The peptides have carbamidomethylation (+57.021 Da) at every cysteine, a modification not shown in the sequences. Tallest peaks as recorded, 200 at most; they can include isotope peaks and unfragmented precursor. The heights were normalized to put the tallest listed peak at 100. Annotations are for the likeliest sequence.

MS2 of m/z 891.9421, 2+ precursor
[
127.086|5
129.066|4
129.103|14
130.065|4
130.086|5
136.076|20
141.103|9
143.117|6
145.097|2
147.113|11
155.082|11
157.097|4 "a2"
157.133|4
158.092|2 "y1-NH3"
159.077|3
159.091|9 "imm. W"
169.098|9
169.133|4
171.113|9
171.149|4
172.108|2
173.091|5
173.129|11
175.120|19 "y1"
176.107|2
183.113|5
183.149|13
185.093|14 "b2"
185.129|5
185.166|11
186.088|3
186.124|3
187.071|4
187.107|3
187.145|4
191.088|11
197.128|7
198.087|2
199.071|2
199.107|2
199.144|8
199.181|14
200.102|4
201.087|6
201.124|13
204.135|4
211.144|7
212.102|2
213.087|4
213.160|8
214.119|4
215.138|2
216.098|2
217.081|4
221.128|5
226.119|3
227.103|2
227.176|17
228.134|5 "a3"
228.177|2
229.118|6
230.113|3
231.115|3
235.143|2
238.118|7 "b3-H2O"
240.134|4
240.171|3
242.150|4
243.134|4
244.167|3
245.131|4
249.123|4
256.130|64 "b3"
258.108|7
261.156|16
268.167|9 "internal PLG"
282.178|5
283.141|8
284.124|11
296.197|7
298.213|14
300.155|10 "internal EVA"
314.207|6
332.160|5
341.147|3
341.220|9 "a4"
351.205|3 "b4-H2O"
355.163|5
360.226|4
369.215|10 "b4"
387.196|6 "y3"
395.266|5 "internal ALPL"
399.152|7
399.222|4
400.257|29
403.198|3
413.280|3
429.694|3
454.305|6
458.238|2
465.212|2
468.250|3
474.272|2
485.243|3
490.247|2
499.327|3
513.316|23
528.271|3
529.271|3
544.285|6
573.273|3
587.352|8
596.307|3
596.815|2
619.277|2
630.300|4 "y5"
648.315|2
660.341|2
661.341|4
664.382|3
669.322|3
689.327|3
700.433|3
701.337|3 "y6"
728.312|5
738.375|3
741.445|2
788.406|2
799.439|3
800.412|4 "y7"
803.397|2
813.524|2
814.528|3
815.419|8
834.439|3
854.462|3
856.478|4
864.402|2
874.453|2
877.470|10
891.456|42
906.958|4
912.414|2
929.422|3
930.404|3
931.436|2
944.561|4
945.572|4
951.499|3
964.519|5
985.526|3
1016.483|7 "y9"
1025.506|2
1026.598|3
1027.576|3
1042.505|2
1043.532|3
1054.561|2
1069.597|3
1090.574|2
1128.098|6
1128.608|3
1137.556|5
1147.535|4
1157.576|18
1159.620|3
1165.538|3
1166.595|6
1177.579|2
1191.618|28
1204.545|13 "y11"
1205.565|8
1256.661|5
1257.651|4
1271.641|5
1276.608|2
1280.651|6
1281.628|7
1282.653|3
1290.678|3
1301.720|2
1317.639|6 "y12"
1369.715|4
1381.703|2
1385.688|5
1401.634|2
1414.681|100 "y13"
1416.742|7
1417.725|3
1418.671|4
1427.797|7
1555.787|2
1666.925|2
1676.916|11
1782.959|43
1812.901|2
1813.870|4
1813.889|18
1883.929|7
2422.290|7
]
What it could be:
#1 SPALPLGMSEVAGWPDR, probability 99%
PTMs: none
Elemental formula: C79H123N21O24S
Calculated monoisotopic mass: 1781.8771 Da
Precursor error: -4.2 ppm
Protein: Stage II sporulation protein E (SpoIIE) (SRIMR7_21280, A0ABY3Z3Z1)
Location: 287-303
Order not fixed by the main ion series: S1-P2, G7-M8, S9-E10, G13-W14, P15-D16

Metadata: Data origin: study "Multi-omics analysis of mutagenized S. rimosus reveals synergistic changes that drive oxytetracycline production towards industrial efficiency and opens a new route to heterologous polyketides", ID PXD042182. The biological material was derived from Streptomyces rimosus subsp. rimosus. Recorded for this sample: material: cells. Digestion was done with trypsin. Recorded on Q Exactive HF. Where isotope peaks gave a fragment's charge, it was converted to its singly charged m/z.